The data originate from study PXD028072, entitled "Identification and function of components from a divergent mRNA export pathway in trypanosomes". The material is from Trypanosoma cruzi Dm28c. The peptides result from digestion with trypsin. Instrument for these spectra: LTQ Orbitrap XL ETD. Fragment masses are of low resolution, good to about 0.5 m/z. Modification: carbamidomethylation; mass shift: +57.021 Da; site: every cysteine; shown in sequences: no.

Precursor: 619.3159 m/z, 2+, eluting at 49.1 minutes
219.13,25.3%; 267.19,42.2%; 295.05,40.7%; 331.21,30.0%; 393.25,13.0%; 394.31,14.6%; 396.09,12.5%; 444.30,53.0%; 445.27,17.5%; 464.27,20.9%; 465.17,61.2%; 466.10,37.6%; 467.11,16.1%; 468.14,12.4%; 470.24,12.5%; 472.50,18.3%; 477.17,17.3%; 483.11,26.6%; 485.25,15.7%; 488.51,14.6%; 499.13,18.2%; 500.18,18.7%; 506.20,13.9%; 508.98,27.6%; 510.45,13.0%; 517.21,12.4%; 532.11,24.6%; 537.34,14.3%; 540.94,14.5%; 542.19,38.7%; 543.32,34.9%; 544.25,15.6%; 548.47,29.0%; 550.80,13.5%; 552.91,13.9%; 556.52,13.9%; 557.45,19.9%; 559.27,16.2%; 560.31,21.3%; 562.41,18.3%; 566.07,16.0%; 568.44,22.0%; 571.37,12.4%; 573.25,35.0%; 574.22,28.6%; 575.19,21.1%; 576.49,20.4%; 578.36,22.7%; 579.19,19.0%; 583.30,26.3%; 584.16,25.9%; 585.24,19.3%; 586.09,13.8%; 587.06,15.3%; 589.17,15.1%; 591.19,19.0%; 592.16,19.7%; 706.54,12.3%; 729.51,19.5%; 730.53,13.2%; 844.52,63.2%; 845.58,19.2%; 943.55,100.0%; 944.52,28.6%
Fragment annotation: 331.21 = y3 | 444.30 = y4 | 543.32 = y5 | 729.51 = y7 | 844.52 = y8 | 943.55 = y9 | 472.50 = y9 2+ | 295.05 = b2 | 394.31 = b3 | 267.19 = a2 | 445.27 = y4 isotope | 544.25 = y5 isotope | 845.58 = y8 isotope | 944.52 = y9 isotope
Leading candidate: YMVDEGVLGVR
Match confidence: 99%
Alternative assignments: n/a
PTMs: none; Formula: C54H88N14O17S; Mass error: -0.0 ppm; Share of listed intensity explained: 33%; Species: Trypanosoma cruzi